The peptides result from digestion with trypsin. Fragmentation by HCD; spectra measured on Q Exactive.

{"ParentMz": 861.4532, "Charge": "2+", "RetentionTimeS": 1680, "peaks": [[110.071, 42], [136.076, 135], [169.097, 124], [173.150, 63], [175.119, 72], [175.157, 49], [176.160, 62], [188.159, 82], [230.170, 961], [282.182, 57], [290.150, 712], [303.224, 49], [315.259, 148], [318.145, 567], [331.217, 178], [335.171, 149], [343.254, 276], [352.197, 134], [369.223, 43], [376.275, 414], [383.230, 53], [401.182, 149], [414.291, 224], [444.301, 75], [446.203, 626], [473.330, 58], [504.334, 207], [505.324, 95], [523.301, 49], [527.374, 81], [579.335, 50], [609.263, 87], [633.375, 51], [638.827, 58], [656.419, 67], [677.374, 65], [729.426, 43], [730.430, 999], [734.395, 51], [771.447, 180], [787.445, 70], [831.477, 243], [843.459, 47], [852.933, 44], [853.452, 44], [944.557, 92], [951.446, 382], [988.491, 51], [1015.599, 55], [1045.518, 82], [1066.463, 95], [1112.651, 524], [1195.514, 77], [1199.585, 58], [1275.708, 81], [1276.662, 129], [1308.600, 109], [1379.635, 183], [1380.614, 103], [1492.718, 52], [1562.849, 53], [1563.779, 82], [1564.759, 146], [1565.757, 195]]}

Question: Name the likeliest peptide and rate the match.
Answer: (+229.16)-LALEDGC(+57.02)GPGPGPPR
Probability correct: 90%

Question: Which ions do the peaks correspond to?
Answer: 175.119 -> y1, 230.170 -> intact tag, 315.259 -> a1, 343.254 -> b1, 352.197 -> y3-NH3, 369.223 -> y3, 414.291 -> b2, 523.301 -> y5, 527.374 -> b3, 656.419 -> b4, 677.374 -> y7, 734.395 -> y8, 771.447 -> b5, 852.933 -> p-NH3^2, 951.446 -> y10, 988.491 -> b7, 1045.518 -> b8, 1066.463 -> y11, 1195.514 -> y12, 1199.585 -> b10, 1308.600 -> y13, 1379.635 -> y14

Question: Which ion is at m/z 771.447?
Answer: The annotation at m/z 771.447 is b5, which stands for the first 5 residues (LALED), charge 1+.

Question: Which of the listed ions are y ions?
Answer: y1, y3, y5, y7, y8, y10, y11, y12, y13 and y14.

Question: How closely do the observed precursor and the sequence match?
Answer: The error is +8.6 ppm relative to the theoretical m/z of 861.4457.